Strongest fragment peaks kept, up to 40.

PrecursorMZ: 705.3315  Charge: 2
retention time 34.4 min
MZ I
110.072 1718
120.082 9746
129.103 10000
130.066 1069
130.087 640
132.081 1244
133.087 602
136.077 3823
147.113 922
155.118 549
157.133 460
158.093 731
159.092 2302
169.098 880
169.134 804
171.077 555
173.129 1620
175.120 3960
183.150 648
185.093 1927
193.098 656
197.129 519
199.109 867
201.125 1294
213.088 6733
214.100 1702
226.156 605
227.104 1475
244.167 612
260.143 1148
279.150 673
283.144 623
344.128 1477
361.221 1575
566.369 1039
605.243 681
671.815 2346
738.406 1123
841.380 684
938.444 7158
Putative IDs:
- PDMKPSMFDVSR: 99%
PTMs: none
Calculated monoisotopic mass: 1408.6479 Da
Mass error: +0.4 ppm
Intensity explained: 45%
Bonds covered: 5 of 11
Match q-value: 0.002
Taxon: Homo sapiens
Observed mass: 1408.648 Da
Peptide ends: one end was not made by the enzyme
Stretches of unproven order: P1-D2, P5-D9, V10-S11
Assigned peaks:
175.120,y1
361.221,y3
938.444,y8
213.088,b2
344.128,b3
158.093,y1-NH3
185.093,a2
226.156,int KP
260.143,int MK
120.082,F immonium

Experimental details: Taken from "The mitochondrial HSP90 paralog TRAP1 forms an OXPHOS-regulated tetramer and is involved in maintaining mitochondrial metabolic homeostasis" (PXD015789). The analysed material came from Homo sapiens. Experimental condition: strain: HEK293T; material: mitochondrial lysate pull-down; treatment: bait: TRAP1 wild type. The peptides result from digestion with trypsin. Setup: Q Exactive, HCD.